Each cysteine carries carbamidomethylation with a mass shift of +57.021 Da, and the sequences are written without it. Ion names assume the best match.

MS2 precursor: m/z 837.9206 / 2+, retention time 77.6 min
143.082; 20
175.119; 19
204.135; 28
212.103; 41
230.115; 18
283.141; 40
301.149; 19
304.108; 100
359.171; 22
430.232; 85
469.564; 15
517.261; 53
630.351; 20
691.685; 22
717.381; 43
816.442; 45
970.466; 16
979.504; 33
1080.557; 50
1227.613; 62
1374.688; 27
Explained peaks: 204.135 (y2 +GK), 430.232 (y4 +PE), 517.261 (y5 +S), 630.351 (y6 +L), 717.381 (y7 +S), 816.442 (y8 +V), 979.504 (y9 +Y), 1080.557 (y10 +T), 1227.613 (y11 +F), 1374.688 (y12 +F), 143.082 (b2 +AA), 230.115 (b3 +S), 301.149 (b4 +A), 212.103 (b3-H2O), 283.141 (b4-H2O)
Call: AASAFFTYVSLSPEGK 0.99
Theoretical neutral mass: 1673.8301 Da; Precursor error: -2.1 ppm; Share of listed intensity explained: 75%; Backbone bonds with an ion: 12 of 15; Source protein: palmitoyl-CoA hydrolase (ACOT7, A0AAA9SWP3); Protein's organism: Bos taurus; Observed mass: 1673.827 Da; Order taken from the database: P13-E14, G15-K16

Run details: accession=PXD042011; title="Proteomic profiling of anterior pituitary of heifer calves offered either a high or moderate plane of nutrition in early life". The biological source of the sample is Bos taurus. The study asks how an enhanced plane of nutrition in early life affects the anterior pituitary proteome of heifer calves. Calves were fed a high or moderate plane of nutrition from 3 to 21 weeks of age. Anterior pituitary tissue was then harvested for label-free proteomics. The sample was digested using trypsin. Instrument = Q Exactive HF; fragmentation = HCD.